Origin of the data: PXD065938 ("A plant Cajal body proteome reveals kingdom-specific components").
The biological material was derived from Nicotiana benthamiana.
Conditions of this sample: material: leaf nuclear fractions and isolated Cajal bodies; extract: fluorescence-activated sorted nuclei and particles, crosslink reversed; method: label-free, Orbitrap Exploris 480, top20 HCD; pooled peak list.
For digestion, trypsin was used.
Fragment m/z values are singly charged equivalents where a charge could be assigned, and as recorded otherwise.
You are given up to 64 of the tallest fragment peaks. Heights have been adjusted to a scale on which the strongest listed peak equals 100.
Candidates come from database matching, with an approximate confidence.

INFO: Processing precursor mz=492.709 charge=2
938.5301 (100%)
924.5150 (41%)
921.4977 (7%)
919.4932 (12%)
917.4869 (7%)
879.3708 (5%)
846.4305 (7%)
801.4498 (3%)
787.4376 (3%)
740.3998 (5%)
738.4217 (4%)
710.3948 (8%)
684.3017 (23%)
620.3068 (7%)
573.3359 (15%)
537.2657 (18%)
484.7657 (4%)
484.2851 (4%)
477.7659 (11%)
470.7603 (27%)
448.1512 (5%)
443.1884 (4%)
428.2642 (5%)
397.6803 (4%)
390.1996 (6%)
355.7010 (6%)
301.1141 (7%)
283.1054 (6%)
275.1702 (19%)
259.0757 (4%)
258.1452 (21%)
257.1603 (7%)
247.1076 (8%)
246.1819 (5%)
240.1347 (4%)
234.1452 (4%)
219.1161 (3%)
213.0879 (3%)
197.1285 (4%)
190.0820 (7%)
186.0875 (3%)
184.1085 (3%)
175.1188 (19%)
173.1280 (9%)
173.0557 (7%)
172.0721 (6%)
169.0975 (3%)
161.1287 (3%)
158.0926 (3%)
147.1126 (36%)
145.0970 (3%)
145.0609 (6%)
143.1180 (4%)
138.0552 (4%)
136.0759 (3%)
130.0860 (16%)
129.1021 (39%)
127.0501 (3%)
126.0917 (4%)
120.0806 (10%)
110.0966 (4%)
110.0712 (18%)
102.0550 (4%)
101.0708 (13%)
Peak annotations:
m/z 101.07: immonium Q
m/z 120.08: immonium F
m/z 129.10: y1-H2O
m/z 130.09: y1-NH3
m/z 145.06: a2
m/z 147.11: y1
m/z 173.06: b2
m/z 257.16: y2-H2O
m/z 258.15: y2-NH3
m/z 275.17: y2
m/z 283.11: b3-H2O
m/z 301.11: b3
m/z 390.20: y3
m/z 397.68: y6-H2O++
m/z 448.15: b4
m/z 537.27: y4
m/z 620.31: y5-CH4SO
m/z 684.30: y5
Match: DGQM(ox)FDQK, near certain
Monoisotopic mass: 983.4018 Da; Explained intensity: 37%; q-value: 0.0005; Neutral mass: 983.403 Da